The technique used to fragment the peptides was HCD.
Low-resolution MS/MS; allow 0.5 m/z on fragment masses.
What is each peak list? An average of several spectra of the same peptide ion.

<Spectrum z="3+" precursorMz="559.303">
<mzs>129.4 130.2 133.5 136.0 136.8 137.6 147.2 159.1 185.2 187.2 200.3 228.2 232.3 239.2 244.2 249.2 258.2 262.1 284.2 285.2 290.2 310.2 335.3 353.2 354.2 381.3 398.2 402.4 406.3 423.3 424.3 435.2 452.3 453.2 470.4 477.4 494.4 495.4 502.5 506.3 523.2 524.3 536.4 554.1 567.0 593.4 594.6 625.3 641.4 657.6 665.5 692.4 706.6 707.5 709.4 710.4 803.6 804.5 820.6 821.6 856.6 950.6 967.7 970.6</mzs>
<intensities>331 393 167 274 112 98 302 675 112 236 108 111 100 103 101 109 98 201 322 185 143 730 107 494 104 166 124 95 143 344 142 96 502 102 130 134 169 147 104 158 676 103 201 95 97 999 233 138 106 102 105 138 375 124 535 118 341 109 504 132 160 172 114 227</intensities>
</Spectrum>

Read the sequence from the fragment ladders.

The precursor at m/z 559.303 with charge 3+ has a neutral mass of 1674.887 Da.

Reading from the C-terminal end, the y series starts at water plus a proton (19.018):
y1 147.2: +128.2 = K/Q
y2 310.2: +163.0 = Y
y3 423.3: +113.1 = L/I
y4 536.4: +113.1 = L/I
y5 593.4: +57.0 = G
y6 706.6: +113.2 = L/I
y7 820.6: +114.0 = N
y8 967.7: +147.1 = F
Difference between MH+ and the last y ion: 708.2 = a gap (residues unknown)

b series from the N-terminal end, starting value H+ (1.007):
b 353.2: +352.2 = a gap (residues unknown)
b 452.3: +99.1 = V
b 523.2: +70.9 = A
b 709.4: +186.2 = W
b 856.6: +147.2 = F
b 970.6: +114.0 = N

Partial sequence: {352.2}VAWFNLGLLY(K/Q). L stands for leucine or isoleucine, which have the same mass.

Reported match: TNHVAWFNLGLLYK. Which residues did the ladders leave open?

The gap of 352.2 is TNH, calculated 352.150.
The peptide's calculated mass is 1674.888 Da.

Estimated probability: 0.99
Fragment annotation: 136.0 = imm(Y); 147.2 = y1; 159.1 = imm(W); 310.2 = y2; 353.2 = b3; 354.2 = b3 isotope; 423.3 = y3; 452.3 = b4; 453.2 = b4 isotope; 506.3 = b5-NH3; 523.2 = b5; 524.3 = b5 isotope; 536.4 = y4; 593.4 = y5; 594.6 = y5 isotope; 692.4 = b6-NH3; 706.6 = y6; 707.5 = y6 isotope; 709.4 = b6; 710.4 = b6 isotope; 820.6 = y7; 821.6 = y7 isotope; 856.6 = b7; 967.7 = y8; 970.6 = b8